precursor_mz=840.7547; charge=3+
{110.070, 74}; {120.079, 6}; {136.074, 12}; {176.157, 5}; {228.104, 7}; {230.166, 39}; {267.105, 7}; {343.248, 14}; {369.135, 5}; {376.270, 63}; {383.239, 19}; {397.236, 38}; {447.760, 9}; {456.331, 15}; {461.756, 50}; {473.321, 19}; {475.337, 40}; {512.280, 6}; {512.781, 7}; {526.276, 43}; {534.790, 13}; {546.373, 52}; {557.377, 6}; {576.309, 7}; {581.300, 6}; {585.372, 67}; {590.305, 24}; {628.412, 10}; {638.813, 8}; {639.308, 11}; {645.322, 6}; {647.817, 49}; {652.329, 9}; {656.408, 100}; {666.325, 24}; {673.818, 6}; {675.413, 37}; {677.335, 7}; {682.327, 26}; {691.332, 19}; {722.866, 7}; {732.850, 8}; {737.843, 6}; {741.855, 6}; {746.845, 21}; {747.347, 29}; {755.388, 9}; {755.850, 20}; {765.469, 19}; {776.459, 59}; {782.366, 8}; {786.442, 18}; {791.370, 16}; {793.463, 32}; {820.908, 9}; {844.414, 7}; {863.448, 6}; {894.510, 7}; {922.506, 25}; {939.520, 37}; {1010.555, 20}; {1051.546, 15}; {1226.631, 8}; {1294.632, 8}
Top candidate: [TMT6plex]-LLEAHEEQN[Deamidated]SEAYTEAVK[TMT6plex] (confidence 0.98)
Modifications: a TMT 6/10/11-plex tag on the N-terminus, deamidation on N9 and a TMT 6/10/11-plex tag on K18
Calculated mass: 2519.2797 Da
Error: -14.8 ppm
Matched intensity: 83%
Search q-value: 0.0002
Source protein: Beta-soluble NSF attachment protein (Napb, P28663)
Taxon: Mus musculus
Marked peaks: 656.408 (b4), 110.070 (Imm-H), 585.372 (b3), 376.270 (y1), 776.459 (y5), 546.373 (y3), 461.756 (b6++), 647.817 (b9++), 526.276 (b7++), 475.337 (y2), 230.166 (intact tag), 397.236 (b5++), 675.413 (y4), 939.520 (y6), 793.463 (b5), 747.347 (b11-H2O++ 13C), 682.327 (b10-H2O++), 922.506 (b6), 590.305 (b8++), 746.845 (b11-H2O++), 755.850 (b11++), 1010.555 (y7), 765.469 (a5), 691.332 (b10++), 791.370 (b12++), 1051.546 (b7), 456.331 (b2), 343.248 (b1), 136.074 (Imm-Y), 639.308 (b9-NH3++), 628.412 (a4), 1226.631 (y9), 782.366 (b12-H2O++), 638.813 (b9-H2O++), 1294.632 (b9), 894.510 (a6), 267.105 (HE internal), 581.300 (b8-H2O++), 557.377 (a3)

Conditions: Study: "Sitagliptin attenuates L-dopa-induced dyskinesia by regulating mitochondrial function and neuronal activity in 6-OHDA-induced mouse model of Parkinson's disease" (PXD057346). The sample comes from Mus musculus. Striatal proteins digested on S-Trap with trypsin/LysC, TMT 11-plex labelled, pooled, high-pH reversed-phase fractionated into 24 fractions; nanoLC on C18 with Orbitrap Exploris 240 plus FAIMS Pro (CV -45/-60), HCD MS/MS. Digestion was done with trypsin. Run on Orbitrap Exploris 240, fragmented with HCD.